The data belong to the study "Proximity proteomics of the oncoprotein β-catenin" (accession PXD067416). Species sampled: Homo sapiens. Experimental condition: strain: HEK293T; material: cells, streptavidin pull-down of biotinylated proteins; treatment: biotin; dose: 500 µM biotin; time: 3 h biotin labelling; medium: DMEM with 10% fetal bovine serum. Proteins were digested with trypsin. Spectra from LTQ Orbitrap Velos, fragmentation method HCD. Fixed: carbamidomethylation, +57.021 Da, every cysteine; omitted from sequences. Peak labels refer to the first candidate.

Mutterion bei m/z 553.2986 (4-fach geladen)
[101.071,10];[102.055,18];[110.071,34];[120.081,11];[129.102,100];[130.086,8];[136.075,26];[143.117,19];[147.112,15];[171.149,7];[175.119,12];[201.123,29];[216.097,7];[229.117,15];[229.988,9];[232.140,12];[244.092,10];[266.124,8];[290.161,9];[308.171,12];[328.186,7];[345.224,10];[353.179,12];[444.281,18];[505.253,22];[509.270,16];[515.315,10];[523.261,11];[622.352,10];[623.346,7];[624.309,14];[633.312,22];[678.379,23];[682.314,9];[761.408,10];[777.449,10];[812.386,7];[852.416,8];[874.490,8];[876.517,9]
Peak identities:
- 175.12: y1
- 232.14: y2
- 345.22: y3
- 505.25: y4
- 633.31: y5
- 761.41: y6
- 874.49: y7
- 308.17: b3
- 523.26: b5
- 624.31: b6
- 852.42: b8
- 290.16: b3-H2O
- 143.12: a2
- 101.07: imm(Q)
- 102.06: imm(E)
- 110.07: imm(H)
Best match: GIHQSTIDLKNELKQCIGR
Confidence: 99%
Modifications: only the fixed ones
Explained intensity: 37%
Organism: Homo sapiens